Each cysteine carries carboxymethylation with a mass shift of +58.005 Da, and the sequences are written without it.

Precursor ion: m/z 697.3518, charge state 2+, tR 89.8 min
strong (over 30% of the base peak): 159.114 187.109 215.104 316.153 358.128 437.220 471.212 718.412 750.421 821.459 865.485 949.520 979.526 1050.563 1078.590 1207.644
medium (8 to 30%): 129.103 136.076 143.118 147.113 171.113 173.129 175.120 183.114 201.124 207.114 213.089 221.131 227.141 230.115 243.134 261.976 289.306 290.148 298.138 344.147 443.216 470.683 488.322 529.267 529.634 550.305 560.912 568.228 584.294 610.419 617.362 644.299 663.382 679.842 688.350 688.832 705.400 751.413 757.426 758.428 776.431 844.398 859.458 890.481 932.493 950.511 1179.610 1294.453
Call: DVETQASLLFDR
Estimated probability: 0.99
Also possible: none
Precursor error: +0.4 ppm | Bond coverage: 10 of 11 | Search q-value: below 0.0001 | Observed mass: 1392.689 Da | Residues whose order the peaks leave open: D1-V2
Peak assignments: a2+ at 187.109; y7+ at 821.459; y6+ at 750.421; y8+ at 949.520; y9+ at 1050.563; b2+ at 215.104; a3+ at 316.153; y3+ at 437.220; y4+ at 550.305; y1+ at 175.120; y10+ at 1179.610; y5+ at 663.382; internal SL at 201.124; b3+ at 344.147; precursor-NH3++ at 688.832; precursor-H2O++ at 688.350; y8-NH3+ at 932.493; y2+ at 290.148; internal TQ at 230.115; internal SL-H2O at 183.114; b8+ at 844.398; b6+ at 644.299; internal SL-CO at 173.129

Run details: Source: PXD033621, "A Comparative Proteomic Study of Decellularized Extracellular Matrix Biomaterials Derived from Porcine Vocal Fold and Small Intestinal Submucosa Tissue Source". Source organism: Sus scrofa. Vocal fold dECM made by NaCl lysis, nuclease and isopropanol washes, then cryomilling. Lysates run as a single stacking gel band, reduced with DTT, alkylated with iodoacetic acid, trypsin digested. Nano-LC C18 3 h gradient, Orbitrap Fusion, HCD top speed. The sample: material: vocal fold; treatment: decellularized. Digestion protease: trypsin. The peptides were measured on Orbitrap Fusion.